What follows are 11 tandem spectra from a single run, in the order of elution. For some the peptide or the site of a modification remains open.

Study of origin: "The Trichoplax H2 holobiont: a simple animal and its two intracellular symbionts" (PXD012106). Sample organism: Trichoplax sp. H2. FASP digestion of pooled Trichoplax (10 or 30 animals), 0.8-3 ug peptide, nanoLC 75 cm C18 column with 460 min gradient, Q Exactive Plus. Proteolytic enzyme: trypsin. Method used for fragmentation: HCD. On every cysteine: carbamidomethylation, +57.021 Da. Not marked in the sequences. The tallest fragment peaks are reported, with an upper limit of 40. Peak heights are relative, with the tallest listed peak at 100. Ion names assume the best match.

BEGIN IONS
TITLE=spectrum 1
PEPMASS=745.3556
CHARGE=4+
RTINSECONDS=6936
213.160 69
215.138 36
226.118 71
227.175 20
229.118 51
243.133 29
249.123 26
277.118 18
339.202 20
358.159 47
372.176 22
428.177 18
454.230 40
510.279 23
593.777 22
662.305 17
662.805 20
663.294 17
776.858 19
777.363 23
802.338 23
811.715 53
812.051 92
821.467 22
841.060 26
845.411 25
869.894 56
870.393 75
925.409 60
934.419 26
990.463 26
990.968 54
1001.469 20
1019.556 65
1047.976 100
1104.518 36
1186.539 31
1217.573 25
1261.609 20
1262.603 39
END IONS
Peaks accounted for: y10 = 1186.54 | y10^2 = 593.78 | y11^2 +H = 662.31 | y13^2 +TQ = 776.86 | y15^2 +GE = 869.89 | y17^2 +IQ = 990.46 | y18^2 +D = 1047.98 | y19^2 +I = 1104.52 | y21^3 +PQ = 811.72 | b2 +IV = 213.16 | y16-NH3^2 = 925.41 | int(PQI) = 339.20 | int(DSPQ) = 428.18 | int(PQID) = 454.23 | y11^2+i = 662.81 | y13^2+i = 777.36 | y21^3+i = 812.05 | y15^2+i = 870.39 | y17^2+i = 990.97
Match: IVEDSPQIDIQGETQHHSSEEQQSVR at M+2 (good)
PTMs: none
Chemical formula: C122H194N38O49
Theoretical neutral mass: 2975.3857 Da
Cleavages seen: 9 of 25
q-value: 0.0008
Source protein: DNA-directed RNA polymerase subunit beta (TRIADDRAFT_58512, B3S2W9)
Measured neutral mass: 2977.393 Da (M+2 peak)
Order not fixed by the main ion series: I1-V2, E3-S5, P6-Q7, I10-Q11, G12-E13, T14-Q15, H17-R26

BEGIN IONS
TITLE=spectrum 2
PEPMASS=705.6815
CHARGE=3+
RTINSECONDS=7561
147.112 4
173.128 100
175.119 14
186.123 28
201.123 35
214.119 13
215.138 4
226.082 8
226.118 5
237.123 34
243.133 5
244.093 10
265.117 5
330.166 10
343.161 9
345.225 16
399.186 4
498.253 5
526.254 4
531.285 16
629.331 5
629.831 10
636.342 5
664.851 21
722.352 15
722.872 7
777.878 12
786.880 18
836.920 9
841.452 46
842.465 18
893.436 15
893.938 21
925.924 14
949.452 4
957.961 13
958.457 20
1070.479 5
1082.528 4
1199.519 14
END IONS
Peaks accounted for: y1 +R = 175.12 | y3 +GL = 345.23 | y5 +GE = 531.29 | y8 +PNV = 841.45 | y12^2 = 629.33 | y13^2 +A = 664.85 | y14^2 +D = 722.35 | y15^2 +Q[+0.9840] = 786.88 | y17^2 +NV = 893.44 | y18^2 +E = 957.96 | b2 +SL = 201.12 | b3 +E = 330.17 | y15-H2O^2 = 777.88 | y18-NH3^2 = 949.45 | b5-NH3 = 526.25 | a2 = 173.13 | int(NV-CO) = 186.12 | int(NV) = 214.12 | int(LE-CO) = 215.14 | int(EN-H2O) = 226.08 | int(LE) = 243.13 | int(EN) = 244.09 | int(ENV) = 343.16 | y17^2+i = 893.94 | y18^2+i = 958.46
Match: SLENVQ[+0.9840]DASSNKPNVGEGLR (tentative) or SLEN[+0.9840]VQDASSNKPNVGEGLR (speculative)
Localization is not certain.
Source protein: HECT-type E3 ubiquitin transferase (TRIADDRAFT_37508, B3RUL4)
Measured neutral mass: 2114.023 Da

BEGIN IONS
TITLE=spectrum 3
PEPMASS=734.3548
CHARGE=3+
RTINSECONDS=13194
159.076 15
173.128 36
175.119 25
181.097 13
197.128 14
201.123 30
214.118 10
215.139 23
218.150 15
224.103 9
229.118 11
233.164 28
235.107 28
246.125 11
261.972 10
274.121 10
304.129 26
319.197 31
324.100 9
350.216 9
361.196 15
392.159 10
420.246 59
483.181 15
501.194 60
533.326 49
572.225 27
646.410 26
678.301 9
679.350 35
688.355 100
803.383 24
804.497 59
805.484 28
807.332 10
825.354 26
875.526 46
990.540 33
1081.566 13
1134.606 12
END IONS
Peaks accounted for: y2 +AK = 218.15 | y3 +T = 319.20 | y4 +T = 420.25 | y5 +I = 533.33 | y6 +L = 646.41 | y8 +AS = 804.50 | y9 +A = 875.53 | y10 +D = 990.54 | y12 +GS = 1134.61 | y15^2 +PGS = 688.36 | b2 +AS = 159.08 | b7 = 825.35 | y2-NH3 = 201.12 | y15-H2O^2 = 679.35 | b3-H2O = 304.13 | b6-H2O = 678.30 | b7-H2O = 807.33 | int(LT-H2O) = 197.13 | int(LT) = 215.14 | int(CL-CO) = 246.13 | int(CL) = 274.12 | int(YC) = 324.10 | int(PGSGSD) = 501.19
Match: ASYCLTEPGSGSDAASLITTAK at M+1 (firm)
PTMs: only the fixed ones
Chemical formula: C92H150N24O36S
Theoretical neutral mass: 2199.0365 Da
Cleavages seen: 11 of 21
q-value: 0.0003
Source protein: Isobutyryl-CoA dehydrogenase, mitochondrial (TRIADDRAFT_33057, B3SC38)
Measured neutral mass: 2200.043 Da (M+1 peak)
Order not fixed by the main ion series: A1-S2, Y3-E7, P8-S10, G11-S12, A15-S16, A21-K22

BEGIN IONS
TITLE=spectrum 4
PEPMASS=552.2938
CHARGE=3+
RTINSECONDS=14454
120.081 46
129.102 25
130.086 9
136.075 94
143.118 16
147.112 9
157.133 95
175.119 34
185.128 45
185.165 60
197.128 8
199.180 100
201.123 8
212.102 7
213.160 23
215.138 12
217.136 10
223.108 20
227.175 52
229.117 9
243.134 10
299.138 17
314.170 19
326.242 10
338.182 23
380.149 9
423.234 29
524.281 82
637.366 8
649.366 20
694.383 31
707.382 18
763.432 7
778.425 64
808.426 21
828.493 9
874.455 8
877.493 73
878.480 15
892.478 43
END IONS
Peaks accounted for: y1 +R = 175.12 | y3 +FT = 423.23 | y4 +T = 524.28 | y5 +I = 637.37 | y6 +G = 694.38 | y7 +N = 808.43 | b2 +AI = 185.13 | b3 +E = 314.17 | a2 = 157.13 | int(IT-H2O) = 197.13 | int(IT) = 215.14 | int(IE) = 243.13 | imm F = 120.08 | imm Y = 136.08
Match: AIELAANYNGITFTR at M+1 (firm)
PTMs: none
Chemical formula: C74H116N20O23
Theoretical neutral mass: 1652.8522 Da
Cleavages seen: 8 of 14
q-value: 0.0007
Source protein: Transketolase (TRIADDRAFT_37809, B3S0U4)
Measured neutral mass: 1653.860 Da (M+1 peak)
Order not fixed by the main ion series: A1-I2, L4-Y8, F13-T14

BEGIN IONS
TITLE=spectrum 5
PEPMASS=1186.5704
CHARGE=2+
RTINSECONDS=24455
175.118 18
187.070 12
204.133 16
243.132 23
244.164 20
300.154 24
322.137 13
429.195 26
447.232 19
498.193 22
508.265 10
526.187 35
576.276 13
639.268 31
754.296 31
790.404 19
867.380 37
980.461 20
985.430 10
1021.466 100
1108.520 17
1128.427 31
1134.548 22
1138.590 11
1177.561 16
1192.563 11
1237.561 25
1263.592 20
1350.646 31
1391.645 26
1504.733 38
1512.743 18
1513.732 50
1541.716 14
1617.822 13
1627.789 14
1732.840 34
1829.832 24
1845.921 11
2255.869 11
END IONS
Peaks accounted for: y1 +R = 175.12 | y3 +FW = 508.27 | y8 = 1021.47 | y9 +I = 1134.55 | y10 +E = 1263.59 | y11 +Q = 1391.65 | y12 +L = 1504.73 | y13 +I = 1617.82 | y14 +D = 1732.84 | y15 +I = 1845.92 | b5 = 526.19 | b6 +I = 639.27 | b7 +D = 754.30 | b8 +I = 867.38 | b9 +L = 980.46 | b10 +Q = 1108.52 | b11 +E = 1237.56 | b12 +I = 1350.65 | a5 = 498.19 | int(EG) = 187.07 | int(EI) = 243.13
Match: DSEGHIDILQEIPSAEEFWR at M+1 (firm)
PTMs: none
Chemical formula: C105H155N27O36
Theoretical neutral mass: 2370.1128 Da
Cleavages seen: 10 of 19
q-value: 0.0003
Source protein: JmjC domain-containing protein (TRIADDRAFT_64017, B3RZL6)
Measured neutral mass: 2371.126 Da (M+1 peak)
Order not fixed by the main ion series: D1-H5, P13-E17, F18-W19

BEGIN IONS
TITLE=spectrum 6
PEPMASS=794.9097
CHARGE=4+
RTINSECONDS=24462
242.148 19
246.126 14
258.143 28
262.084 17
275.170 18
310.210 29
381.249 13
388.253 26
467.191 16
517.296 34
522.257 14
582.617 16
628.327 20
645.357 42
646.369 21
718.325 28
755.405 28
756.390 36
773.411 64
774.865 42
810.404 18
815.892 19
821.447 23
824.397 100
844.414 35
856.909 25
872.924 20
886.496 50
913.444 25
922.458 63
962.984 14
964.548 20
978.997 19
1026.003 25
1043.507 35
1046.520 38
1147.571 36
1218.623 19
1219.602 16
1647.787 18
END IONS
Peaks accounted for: y2 +QK = 275.17 | y3 +L = 388.25 | y4 +E = 517.30 | y5 +Q = 645.36 | y6 +Q = 773.41 | y7 +I = 886.50 | y8 +C = 1046.52 | y9 +T = 1147.57 | b13^2 = 718.33 | b14^2 +I = 774.87 | b15 +V = 1647.79 | b15^2 = 824.40 | b16^2 +P = 872.92 | b17^2 +V = 922.46 | b18^2 +L = 979.00 | y2-NH3 = 258.14 | y5-NH3 = 628.33 | y6-H2O = 755.41 | y6-NH3 = 756.39 | b15-NH3^2 = 815.89 | b17-H2O^2 = 913.44 | int(IQ) = 242.15 | int(TC) = 262.08 | int(IVP) = 310.21 | int(PVLA) = 381.25
Match: SKNDNFGANKETEIVPVLATCIQQELQK at M+2 (firm)
PTMs: only the fixed ones
Chemical formula: C136H224N38O47S
Theoretical neutral mass: 3173.6027 Da
Cleavages seen: 14 of 27
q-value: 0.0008
Source protein: Aspartyl aminopeptidase (TRIADDRAFT_37272, B3RME0)
Measured neutral mass: 3175.610 Da (M+2 peak)
Order not fixed by the main ion series: S1-E13, Q27-K28

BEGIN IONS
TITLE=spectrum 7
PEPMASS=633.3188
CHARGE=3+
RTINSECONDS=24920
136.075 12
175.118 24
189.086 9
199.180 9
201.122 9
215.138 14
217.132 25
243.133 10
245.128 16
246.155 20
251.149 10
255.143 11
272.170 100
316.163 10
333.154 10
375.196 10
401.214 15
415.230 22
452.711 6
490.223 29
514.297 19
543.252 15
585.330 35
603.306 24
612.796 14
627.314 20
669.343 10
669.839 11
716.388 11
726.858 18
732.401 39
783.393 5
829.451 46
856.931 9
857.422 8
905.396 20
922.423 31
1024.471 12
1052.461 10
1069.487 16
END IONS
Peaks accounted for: y1 +R = 175.12 | y2 +P = 272.17 | y3 +E = 401.21 | y4 +L = 514.30 | y5 +A = 585.33 | y6 +F = 732.40 | y7 +P = 829.45 | y7^2 = 415.23 | y10^2 +PE[+21.9819]F = 612.80 | y11^2 +L = 669.34 | y12^2 +D = 726.86 | y13^2 +I = 783.39 | y14^2 +F = 856.93 | b3 +QGF = 333.15 | b8 = 922.42 | b9 +F = 1069.49 | y2-NH3 = 255.14 | b5-H2O = 543.25 | b8-NH3 = 905.40 | b9-NH3 = 1052.46 | prec-H2O^3 = 627.31 | int(LE-CO) = 215.14 | int(FP-CO) = 217.13 | int(LE) = 243.13 | int(FP) = 245.13 | int(PFA) = 316.16 | y11^2+i = 669.84
Match: QGFIDLPEFPFALEPR and a sodium ion in place of a proton (+21.982 Da), position not fixed by the fragments (good)
Source protein: Hcy-binding domain-containing protein (TRIADDRAFT_63716, B3RR62)
Measured neutral mass: 1896.935 Da

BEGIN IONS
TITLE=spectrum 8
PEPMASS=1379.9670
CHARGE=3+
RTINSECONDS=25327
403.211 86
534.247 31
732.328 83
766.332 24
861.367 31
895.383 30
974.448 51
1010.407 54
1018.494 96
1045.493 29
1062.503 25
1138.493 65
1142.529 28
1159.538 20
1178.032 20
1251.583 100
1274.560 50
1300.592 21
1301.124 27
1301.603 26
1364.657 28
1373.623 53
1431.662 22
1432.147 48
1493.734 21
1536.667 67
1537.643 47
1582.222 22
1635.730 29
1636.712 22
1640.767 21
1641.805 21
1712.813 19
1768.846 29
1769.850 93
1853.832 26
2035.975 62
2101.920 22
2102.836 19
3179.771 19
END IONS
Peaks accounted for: y3 +PMR = 403.21 | y4 +M = 534.25 | y6 +TM = 766.33 | y7 +E = 895.38 | y8 +D = 1010.41 | y9 +K = 1138.49 | y10 +L = 1251.58 | y11 +L = 1364.66 | y12 +E = 1493.73 | y13 +F = 1640.77 | y15 +GA = 1768.85 | y18 +PGL = 2035.98 | y18^2 = 1018.49 | y23^2 = 1300.59 | y25^2 +FD = 1431.66 | b6 = 732.33 | b7 +E = 861.37 | b8 +I = 974.45 | b9 +A = 1045.49 | b10 +N = 1159.54 | b11 +D = 1274.56 | b13 +FD = 1536.67 | b14 +V = 1635.73 | b16 +FA = 1853.83 | b10-NH3 = 1142.53 | prec-NH3^3 = 1373.62 | y15+i = 1769.85
Match: RLESMDEIANDFDVFACSPGLGAFELLKDETMMPMR at M+2 (firm)
PTMs: only the fixed ones
Chemical formula: C178H279N45O58S5
Theoretical neutral mass: 4134.8869 Da
Cleavages seen: 21 of 35
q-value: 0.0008
Source protein: FAD dependent oxidoreductase domain-containing protein (TRIADDRAFT_64116, B3S2T6)
Measured neutral mass: 4136.879 Da (M+2 peak)
Order not fixed by the main ion series: R1-D6, F12-D13, F15-A16, C17-S18, P19-L21, G22-A23, T31-M32, P34-R36

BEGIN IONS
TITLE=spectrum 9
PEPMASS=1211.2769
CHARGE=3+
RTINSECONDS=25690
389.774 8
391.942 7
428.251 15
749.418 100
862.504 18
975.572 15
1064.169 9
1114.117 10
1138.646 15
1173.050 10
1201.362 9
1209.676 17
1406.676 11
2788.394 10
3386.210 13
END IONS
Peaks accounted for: y7 = 749.42 | y8 +L = 862.50 | y9 +L = 975.57 | y10 +Y = 1138.65 | y11 +A = 1209.68 | b12 = 1406.68
Match: LALMMEKDPETFTDQDIEEALAYLLPSSLFAK at M+2 (tentative)
Measured neutral mass: 3630.809 Da (M+2 peak)

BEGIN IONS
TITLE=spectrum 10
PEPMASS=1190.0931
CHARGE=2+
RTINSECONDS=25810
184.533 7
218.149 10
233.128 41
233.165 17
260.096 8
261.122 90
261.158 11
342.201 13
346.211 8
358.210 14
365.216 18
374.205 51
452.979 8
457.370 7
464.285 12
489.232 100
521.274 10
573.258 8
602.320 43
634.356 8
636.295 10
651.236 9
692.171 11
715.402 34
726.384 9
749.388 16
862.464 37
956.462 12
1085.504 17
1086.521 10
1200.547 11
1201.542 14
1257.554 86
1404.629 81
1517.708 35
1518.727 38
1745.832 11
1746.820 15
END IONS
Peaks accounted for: y2 +AK = 218.15 | y3 +F = 365.22 | y4 +V = 464.29 | y6 +FD = 726.38 | y8 +TE = 956.46 | y9 +E = 1085.50 | y10 +N[+0.9840] = 1200.55 | y11 +G = 1257.55 | y12 +F = 1404.63 | y13 +L = 1517.71 | y15 +DI = 1745.83 | b2 +IF = 261.16 | b3 +P = 358.21 | b4 +Y = 521.27 | b5 +I = 634.36 | b6 +D = 749.39 | b7 +I = 862.46 | a2 = 233.17 | int(PY-CO) = 233.13 | int(PY) = 261.12 | int(IDI) = 342.20 | int(PYI) = 374.21 | int(PYID) = 489.23 | int(PYIDIL) = 715.40 | y10+i = 1201.54
Match: IFPYIDILFGN[+0.9840]ETEFDVFAK (firm)
PTMs: deamidation on N11
Chemical formula: C116H163N21O33
Theoretical neutral mass: 2378.1722 Da
Cleavages seen: 15 of 19
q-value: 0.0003
Source protein: Adenosine kinase (TRIADDRAFT_50549, B3S1W1)
Measured neutral mass: 2378.172 Da
Order not fixed by the main ion series: I1-F2, T13-E14, F15-D16, A19-K20

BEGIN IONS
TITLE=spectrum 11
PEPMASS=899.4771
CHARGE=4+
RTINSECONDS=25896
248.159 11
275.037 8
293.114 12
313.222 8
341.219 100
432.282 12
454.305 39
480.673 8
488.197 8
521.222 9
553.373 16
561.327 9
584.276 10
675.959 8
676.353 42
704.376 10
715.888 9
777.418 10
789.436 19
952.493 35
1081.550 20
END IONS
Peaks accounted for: y2 +TK = 248.16 | y4 +LA = 432.28 | y5 +E = 561.33 | y6 +D = 676.35 | y7 +I = 789.44 | y8 +Y = 952.49 | y9 +E = 1081.55 | b3 +NLL = 341.22 | b4 +L = 454.31 | b5 +V = 553.37 | a3 = 313.22 | int(YE) = 293.11 | int(YELD) = 521.22
Match: NLLLVPIAFTSDHIETLYELDIEYIDELATK at M+3 (good)
PTMs: none
Chemical formula: C166H259N35O53
Theoretical neutral mass: 3590.8647 Da
Cleavages seen: 10 of 30
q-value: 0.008
Source protein: Ferrochelatase (TRIADDRAFT_50124, B3RU18)
Measured neutral mass: 3593.879 Da (M+3 peak)
Order not fixed by the main ion series: N1-L3, P6-I22, L28-A29, T30-K31